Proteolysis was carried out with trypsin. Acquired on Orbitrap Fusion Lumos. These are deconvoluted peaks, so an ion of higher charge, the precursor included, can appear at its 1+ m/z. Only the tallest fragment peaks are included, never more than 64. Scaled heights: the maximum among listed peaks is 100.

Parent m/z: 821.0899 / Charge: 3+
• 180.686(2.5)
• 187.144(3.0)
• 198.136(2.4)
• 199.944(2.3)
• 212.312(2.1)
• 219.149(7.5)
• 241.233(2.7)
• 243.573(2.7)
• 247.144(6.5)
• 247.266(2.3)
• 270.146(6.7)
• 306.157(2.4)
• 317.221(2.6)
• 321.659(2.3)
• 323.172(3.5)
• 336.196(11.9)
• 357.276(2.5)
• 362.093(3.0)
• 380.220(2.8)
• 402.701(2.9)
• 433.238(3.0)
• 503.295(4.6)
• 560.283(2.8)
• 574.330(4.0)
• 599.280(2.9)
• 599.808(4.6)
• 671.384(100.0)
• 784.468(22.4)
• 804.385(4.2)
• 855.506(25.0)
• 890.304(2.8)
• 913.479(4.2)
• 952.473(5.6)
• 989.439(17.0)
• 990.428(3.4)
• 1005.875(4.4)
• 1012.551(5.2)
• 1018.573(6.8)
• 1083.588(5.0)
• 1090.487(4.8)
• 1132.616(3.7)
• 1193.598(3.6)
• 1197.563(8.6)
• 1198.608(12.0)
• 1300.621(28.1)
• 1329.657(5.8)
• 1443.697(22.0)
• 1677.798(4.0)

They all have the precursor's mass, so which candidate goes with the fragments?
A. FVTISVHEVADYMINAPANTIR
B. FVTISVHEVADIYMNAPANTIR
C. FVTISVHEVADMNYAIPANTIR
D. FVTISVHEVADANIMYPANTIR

Option C, FVTISVHEVADMNYAIPANTIR.

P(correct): 99%
Marked peaks: {"219.149": "a2", "247.144": "b2", "336.196": "y6(2+)", "503.295": "y4", "574.330": "y5", "599.808": "b11(2+)", "671.384": "y6", "784.468": "y7", "855.506": "y8", "913.479": "b8", "1012.551": "b9", "1018.573": "y9", "1083.588": "b10", "1132.616": "y10", "1198.608": "b11", "1329.657": "b12", "1443.697": "b13", "1677.798": "b15"}